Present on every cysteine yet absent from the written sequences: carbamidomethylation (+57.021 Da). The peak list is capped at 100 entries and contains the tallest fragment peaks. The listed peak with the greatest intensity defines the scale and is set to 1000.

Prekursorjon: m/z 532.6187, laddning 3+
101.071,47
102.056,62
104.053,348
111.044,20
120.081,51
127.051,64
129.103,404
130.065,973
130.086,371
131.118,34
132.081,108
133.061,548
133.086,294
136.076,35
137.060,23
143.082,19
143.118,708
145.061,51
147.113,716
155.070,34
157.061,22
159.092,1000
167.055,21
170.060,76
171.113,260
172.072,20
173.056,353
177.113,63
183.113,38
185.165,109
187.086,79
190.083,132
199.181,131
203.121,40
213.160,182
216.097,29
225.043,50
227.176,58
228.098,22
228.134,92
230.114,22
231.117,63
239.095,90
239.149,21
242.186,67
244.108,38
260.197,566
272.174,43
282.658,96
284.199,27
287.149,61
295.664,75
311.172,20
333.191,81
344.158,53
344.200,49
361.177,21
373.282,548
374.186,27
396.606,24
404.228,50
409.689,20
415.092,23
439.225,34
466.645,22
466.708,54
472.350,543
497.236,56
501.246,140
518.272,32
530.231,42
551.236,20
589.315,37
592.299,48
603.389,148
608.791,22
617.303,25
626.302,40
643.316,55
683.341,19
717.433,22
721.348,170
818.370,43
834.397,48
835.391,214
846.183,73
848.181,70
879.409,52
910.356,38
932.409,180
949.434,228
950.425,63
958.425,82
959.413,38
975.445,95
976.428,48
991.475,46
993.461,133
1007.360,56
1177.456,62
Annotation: {"104.05": "imm(M)", "129.10": "y1-H2O+", "130.09": "y1-NH3+", "143.12": "a2+", "147.11": "y1+", "171.11": "b2+", "242.19": "y2-H2O+", "260.20": "y2+", "284.20": "b3+", "344.20": "internal-MVL", "373.28": "y3+", "472.35": "y4+", "603.39": "y5+", "717.43": "y6+", "879.41": "b8+", "975.45": "b9-H2O+", "976.43": "b9-NH3+", "993.46": "b9+"}
Possible peptides: {"AVLNTLENNMVLLK and an aluminium ion in place of three protons (+23.958 Da), position not fixed by the fragments": 0.90}
Measured neutral mass: 1594.834 Da

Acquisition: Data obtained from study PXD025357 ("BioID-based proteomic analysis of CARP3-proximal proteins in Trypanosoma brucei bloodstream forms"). The sample originates from Trypanosoma brucei. Sample details: material: cells; time: bloodstream form. The sample was digested using trypsin. The peptides were measured on Q Exactive. Processing: isotope clusters collapsed and converted to charge 1; other peaks left as measured.